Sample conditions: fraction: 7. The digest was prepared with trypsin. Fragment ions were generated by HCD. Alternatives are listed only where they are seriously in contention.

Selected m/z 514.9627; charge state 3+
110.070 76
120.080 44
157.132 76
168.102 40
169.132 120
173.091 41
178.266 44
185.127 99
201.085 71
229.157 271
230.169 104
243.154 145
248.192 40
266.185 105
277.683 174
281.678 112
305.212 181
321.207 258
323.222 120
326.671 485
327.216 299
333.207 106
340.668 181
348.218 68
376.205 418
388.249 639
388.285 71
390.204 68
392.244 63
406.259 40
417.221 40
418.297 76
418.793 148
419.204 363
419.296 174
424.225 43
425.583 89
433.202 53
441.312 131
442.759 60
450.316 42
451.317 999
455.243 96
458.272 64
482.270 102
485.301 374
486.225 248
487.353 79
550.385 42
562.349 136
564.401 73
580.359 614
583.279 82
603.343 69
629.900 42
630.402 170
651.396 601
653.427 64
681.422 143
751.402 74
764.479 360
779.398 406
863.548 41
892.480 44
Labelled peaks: y2-H2O 2+ (281.678); tag ion (305.212); y1 (451.317); b2-H3PO4 (485.301); b1 (486.225); y2-H2O (562.349); y2 (580.359); b2 (583.279); y3 (651.396); b4-H3PO4 (681.422); a4 (751.402); y4 (764.479); b4 (779.398); y5 (863.548); b5 (892.480)
First choice: [+304.2071]-T[+79.9663]PPVLAEK[+304.2071]
Chance of being right: 99%
Modifications: a TMTpro tag on the N-terminus, phosphorylation on T1 and a TMTpro tag on K8 | Mass error: -3.4 ppm | Matched intensity: 41% | Backbone bonds with an ion: 7 of 7